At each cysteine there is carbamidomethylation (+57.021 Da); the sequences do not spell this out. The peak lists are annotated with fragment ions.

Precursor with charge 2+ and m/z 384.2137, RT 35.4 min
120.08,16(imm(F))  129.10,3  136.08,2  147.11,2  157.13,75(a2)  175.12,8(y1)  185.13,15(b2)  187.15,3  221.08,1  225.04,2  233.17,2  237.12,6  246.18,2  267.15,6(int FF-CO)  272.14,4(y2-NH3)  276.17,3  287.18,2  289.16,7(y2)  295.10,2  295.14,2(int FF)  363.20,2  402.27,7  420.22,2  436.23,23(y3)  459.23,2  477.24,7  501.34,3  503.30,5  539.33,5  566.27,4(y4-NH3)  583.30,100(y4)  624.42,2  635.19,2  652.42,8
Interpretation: AIFFNR
Conf.: 95%
Chemical formula: C37H54N10O8 | Calculated mass: 766.4126 Da | Precursor mass error: +0.3 ppm | Matched intensity: 78% | Bond coverage: 4 of 5 | Source protein: Prohibitin-2 (PHB2, Q99623) | Position in protein: 49-54 | Precursor neutral mass: 766.413 Da | Order taken from the database: A1-I2

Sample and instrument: Biological source: Homo sapiens. enzyme=trypsin. Method used for fragmentation: HCD.